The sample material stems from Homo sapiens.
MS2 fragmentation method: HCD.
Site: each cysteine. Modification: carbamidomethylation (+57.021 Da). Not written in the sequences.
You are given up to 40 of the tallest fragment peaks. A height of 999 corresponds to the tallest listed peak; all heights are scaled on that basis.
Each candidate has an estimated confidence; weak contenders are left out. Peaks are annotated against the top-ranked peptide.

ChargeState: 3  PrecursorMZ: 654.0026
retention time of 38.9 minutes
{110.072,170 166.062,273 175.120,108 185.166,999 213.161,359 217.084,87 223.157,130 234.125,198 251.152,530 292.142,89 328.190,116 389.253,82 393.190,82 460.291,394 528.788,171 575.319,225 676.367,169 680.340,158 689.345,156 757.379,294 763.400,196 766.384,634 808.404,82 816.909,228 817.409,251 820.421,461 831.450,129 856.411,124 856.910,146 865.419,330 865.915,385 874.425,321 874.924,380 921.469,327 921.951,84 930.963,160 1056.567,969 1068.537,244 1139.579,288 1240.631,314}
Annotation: {"y1": 175.12, "y3": 389.25, "y4": 460.29, "y5": 575.32, "y6": 676.37, "y7": 763.40, "y8": 820.42, "y9": 921.47, "y10": 1068.54, "y11": 1139.58, "y12": 1240.63, "y13^2": 689.35, "y15^2": 766.38, "y16^2": 816.91, "y17^2": 874.43, "y18^2": 930.96, "b2": 213.16, "b3": 328.19, "y13-H2O^2": 680.34, "y15-H2O^2": 757.38, "y17-H2O^2": 865.42, "y17-NH3^2": 865.92, "y18-H2O^2": 921.95, "a2": 185.17, "int(DT)": 217.08, "int(PGH)": 292.14, "int(TPGH)": 393.19, "Imm-H": 110.07, "y16^2 iso1": 817.41, "y17^2 iso1": 874.92}
Assignment: VLDTPGHTAFTGSTDATIR
Conf.: 99%
Close rivals: nothing close
PTMs: none
Molecular formula: C84H134N24O30
Matched intensity: 75%
Bonds covered: 16 of 18
Residues the ladder does not order: P5-G6, T17-I18